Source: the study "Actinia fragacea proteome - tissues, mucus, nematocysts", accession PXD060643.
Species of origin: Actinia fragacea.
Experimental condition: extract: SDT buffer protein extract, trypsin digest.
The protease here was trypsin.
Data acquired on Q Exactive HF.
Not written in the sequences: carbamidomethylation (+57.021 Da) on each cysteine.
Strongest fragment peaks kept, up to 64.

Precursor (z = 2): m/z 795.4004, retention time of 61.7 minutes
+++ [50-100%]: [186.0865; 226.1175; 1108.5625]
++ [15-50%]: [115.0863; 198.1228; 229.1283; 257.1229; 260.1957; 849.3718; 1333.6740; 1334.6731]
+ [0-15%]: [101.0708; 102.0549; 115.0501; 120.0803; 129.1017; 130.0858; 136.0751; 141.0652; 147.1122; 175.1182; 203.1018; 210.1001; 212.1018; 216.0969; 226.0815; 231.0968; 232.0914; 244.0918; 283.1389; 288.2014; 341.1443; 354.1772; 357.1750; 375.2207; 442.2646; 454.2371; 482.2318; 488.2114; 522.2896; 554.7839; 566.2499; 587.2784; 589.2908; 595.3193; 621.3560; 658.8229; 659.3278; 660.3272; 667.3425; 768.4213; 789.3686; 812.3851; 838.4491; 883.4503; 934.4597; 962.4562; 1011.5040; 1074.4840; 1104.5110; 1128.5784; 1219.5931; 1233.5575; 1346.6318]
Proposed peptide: GGAAPQPQDFVFDLK
Certainty: 99%
Mods: none
Formula: C73H108N18O22
Monoisotopic mass: 1588.7886 Da
Bonds covered: 13 of 14
Protein match: Filamin-A-like (LOC116305872, A0A6P8IWE9)
Residues: 2457-2471
Measured neutral mass: 1588.786 Da
Residues the ladder does not order: none
Fragment ions: immonium Q 101.0708 | b2 115.0501 | immonium F 120.0803 | y1-H2O 129.1017 | y1-NH3 130.0858 | y1 147.1122 | b3 186.0865 | internal PQ-CO 198.1228 | internal QD-CO 216.0969 | internal PQ 226.1175 | a4 229.1283 | internal QD 244.0918 | b4 257.1229 | y2 260.1957 | internal PQD 341.1443 | b5 354.1772 | y3 375.2207 | a6 454.2371 | b6 482.2318 | internal PQDF 488.2114 | y4 522.2896 | y9++ 554.7839 | internal PQPQD 566.2499 | internal PQDFV 587.2784 | y5 621.3560 | y11-NH3++ 658.8229 | y11-NH3++ iso1 659.3278 | y11++ 667.3425 | y6 768.4213 | y7 883.4503 | y8 1011.5040 | y9 1108.5625 | y10-NH3 1219.5931 | y11 1333.6740 | y11 iso1 1334.6731